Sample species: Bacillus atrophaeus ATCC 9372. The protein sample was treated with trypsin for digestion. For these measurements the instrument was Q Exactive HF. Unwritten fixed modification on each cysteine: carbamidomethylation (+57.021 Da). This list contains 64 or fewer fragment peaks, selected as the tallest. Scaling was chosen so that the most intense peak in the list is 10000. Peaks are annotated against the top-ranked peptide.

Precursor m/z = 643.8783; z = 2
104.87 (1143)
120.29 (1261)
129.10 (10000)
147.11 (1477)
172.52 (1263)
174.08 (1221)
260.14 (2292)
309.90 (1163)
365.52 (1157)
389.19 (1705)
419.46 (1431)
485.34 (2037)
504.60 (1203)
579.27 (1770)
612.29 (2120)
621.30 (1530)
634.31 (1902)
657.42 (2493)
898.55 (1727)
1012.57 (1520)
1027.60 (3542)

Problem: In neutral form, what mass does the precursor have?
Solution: In daltons, 1285.742, from (m/z − 1.00728) × 2.

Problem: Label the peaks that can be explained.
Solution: y1-H2O 129.10, y1 147.11, b2 260.14, b3 389.19, y4 485.34, y6 657.42, b9 1012.57, y9 1027.60

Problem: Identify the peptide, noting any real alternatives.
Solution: MKEQITAPIKK
Estimated probability: 99%

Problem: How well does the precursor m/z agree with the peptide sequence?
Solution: Expected m/z 643.8787; deviation -0.6 ppm.

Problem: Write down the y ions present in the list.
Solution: y1, y4, y6 and y9.

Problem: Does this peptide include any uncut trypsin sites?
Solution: Total missed: 2 (after K2 and K10).